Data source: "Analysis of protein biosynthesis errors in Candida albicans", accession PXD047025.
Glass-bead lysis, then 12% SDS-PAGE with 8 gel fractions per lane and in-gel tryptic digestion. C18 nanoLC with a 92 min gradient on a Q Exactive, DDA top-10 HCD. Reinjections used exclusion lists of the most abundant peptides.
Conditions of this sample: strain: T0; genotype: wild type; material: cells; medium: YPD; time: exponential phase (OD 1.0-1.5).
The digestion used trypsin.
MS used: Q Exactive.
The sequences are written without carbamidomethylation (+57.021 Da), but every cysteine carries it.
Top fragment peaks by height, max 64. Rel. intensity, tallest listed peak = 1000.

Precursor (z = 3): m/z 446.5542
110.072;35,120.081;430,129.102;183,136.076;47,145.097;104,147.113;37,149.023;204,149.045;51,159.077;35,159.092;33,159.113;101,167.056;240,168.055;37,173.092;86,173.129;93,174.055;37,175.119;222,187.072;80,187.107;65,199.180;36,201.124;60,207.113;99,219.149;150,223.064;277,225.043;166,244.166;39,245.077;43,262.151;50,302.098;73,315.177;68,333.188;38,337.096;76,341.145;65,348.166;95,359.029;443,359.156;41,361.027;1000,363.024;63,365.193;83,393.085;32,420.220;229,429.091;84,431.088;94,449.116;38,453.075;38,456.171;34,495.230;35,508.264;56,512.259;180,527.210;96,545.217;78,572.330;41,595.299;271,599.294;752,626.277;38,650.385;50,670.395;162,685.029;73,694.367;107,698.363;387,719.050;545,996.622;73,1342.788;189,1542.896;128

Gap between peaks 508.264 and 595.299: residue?
The match is serine (S): gap 87.035, residue mass 87.032.

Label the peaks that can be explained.
  175.119 y1
  508.264 y3
  595.299 y4
  694.367 y5
  173.092 b2
  359.156 b4
  545.217 b6
  341.145 b4-H2O
  527.210 b6-H2O
  626.277 b7-H2O
  145.097 a2
  120.081 Imm-F
  159.092 Imm-W

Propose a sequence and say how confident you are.
TAADEGVVSFWR (near certain, 99%)

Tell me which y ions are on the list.
y1, y3, y4 and y5.

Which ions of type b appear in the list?
b2, b4 and b6.

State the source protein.
ADP/ATP translocase (PET9, Q5A516), residues 60 to 71.